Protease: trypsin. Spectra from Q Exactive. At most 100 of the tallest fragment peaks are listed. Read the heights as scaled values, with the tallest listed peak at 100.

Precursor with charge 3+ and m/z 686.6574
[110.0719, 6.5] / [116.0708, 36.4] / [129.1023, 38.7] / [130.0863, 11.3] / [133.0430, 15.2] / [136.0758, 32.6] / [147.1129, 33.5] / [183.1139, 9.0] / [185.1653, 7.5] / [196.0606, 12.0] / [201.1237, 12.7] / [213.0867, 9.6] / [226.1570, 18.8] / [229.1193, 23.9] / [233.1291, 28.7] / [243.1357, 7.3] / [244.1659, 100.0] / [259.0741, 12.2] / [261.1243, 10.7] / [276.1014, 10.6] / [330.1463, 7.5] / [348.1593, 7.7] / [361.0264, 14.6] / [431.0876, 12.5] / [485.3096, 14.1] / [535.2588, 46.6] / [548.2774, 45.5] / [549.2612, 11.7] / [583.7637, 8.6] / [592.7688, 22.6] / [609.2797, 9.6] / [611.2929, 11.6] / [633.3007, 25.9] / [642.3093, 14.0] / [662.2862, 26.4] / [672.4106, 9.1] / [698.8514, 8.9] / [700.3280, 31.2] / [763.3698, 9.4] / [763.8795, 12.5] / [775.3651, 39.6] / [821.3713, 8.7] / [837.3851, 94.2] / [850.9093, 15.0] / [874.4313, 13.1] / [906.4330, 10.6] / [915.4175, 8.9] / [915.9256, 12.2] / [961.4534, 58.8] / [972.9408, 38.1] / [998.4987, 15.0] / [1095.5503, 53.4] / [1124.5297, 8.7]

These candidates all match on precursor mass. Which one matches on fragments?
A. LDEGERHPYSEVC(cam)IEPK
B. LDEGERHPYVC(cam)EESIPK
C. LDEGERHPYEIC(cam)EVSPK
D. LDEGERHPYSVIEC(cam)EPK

Answer: D
Matches among the b and y ions: 14 for A, 12 for B, 12 for C and 19 for D.

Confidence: 99%
Fragment matches: y1 = 147.1129 | y2 = 244.1659 | y5 = 662.2862 | y6 = 775.3651 | y7 = 874.4313 | y8 = 961.4534 | y9 = 1124.5297 | y10^2+ = 611.2929 | y14^2+ = 850.9093 | y15^2+ = 915.4175 | y16^2+ = 972.9408 | b2 = 229.1193 | b6 = 700.3280 | b7 = 837.3851 | b9^2+ = 549.2612 | b10^2+ = 592.7688 | b11^2+ = 642.3093 | b12^2+ = 698.8514 | b13^2+ = 763.3698 | y1-H2O = 129.1023 | y1-NH3 = 130.0863 | y2-H2O = 226.1570 | y15-H2O^2+ = 906.4330 | b10-H2O^2+ = 583.7637 | b11-H2O^2+ = 633.3007 | a2 = 201.1237 | internal PY-CO = 233.1291 | internal IE = 243.1357 | internal PY = 261.1243 | H immonium = 110.0719 | C(cam) immonium = 133.0430 | Y immonium = 136.0758 | y15^2+ isotope = 915.9256